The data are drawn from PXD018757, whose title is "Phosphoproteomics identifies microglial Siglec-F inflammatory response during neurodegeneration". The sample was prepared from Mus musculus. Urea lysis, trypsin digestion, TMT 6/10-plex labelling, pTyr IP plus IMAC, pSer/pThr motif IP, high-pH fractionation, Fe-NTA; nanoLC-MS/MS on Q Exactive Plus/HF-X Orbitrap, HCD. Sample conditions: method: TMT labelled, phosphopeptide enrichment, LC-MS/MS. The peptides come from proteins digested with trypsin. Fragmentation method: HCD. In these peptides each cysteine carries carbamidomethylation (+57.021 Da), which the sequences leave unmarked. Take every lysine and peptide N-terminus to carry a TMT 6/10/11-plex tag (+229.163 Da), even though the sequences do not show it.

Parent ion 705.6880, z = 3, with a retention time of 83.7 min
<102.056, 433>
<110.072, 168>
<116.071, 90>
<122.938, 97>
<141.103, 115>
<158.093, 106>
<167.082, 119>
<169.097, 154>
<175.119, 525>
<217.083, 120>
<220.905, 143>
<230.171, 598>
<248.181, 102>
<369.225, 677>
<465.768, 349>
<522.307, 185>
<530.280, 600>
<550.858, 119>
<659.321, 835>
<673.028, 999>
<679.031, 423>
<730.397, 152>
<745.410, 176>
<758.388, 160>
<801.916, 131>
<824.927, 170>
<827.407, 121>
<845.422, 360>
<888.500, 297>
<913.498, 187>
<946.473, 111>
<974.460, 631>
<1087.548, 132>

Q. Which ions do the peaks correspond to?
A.
102.06	imm E
141.10	internal PA-CO
158.09	y1-NH3
169.10	internal PA
175.12	y1
217.08	internal SE
230.17	cleaved tag
369.23	y3
465.77	y9-H3PO4++
522.31	y10-H3PO4++
530.28	b4
659.32	b5
673.03	p-H3PO4+++
730.40	a6
758.39	b6
801.92	y15-H3PO4++
824.93	b15-H3PO4++
827.41	b7-H2O
845.42	b7
946.47	a8
974.46	b8
1087.55	b9

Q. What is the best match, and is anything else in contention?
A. {"GAGDEVSELPAPARS(ph)PPR": 0.99}